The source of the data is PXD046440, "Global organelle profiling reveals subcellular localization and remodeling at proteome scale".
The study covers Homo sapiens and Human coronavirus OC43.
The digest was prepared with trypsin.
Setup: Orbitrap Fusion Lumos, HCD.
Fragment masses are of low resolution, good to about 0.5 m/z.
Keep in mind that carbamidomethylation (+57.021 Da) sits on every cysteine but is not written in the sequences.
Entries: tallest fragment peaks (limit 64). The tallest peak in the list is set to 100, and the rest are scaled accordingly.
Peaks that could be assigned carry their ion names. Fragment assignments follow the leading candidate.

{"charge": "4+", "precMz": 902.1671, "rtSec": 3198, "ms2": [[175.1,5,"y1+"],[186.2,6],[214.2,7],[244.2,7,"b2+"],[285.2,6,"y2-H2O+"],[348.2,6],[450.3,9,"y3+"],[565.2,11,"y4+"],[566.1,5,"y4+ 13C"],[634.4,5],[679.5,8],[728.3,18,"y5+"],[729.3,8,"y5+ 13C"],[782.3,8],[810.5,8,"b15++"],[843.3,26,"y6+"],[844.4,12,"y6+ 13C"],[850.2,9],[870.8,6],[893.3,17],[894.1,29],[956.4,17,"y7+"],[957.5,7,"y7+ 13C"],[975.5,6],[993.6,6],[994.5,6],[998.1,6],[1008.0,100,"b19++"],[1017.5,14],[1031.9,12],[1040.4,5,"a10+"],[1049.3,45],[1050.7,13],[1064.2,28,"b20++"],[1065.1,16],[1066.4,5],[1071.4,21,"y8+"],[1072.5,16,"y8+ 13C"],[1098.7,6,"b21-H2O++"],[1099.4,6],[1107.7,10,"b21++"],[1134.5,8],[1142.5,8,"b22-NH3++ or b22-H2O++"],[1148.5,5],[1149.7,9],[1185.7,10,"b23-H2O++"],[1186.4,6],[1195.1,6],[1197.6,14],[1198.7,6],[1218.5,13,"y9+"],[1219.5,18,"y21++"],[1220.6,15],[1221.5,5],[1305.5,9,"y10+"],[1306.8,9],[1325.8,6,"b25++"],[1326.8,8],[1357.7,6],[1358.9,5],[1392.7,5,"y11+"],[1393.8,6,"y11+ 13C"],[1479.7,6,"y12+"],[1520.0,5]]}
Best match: RSAAEM[+15.9949]YGSVTEHPSPSPLLSSSFDLDYDFQR 99%
PTMs: oxidation on M6
Elemental formula: C157H233N41O55S
Calculated monoisotopic mass: 3604.6416 Da
Matched intensity: 54%
Bonds covered: 15 of 31
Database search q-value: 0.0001
Protein match: Heterogeneous nuclear ribonucleoproteins C1/C2 (HNRNPC, P07910)
Precursor neutral mass: 3604.639 Da
Order not shown by the fragments: R1-S2, A3-T11, E12-S15, P16-L19, F30-Q31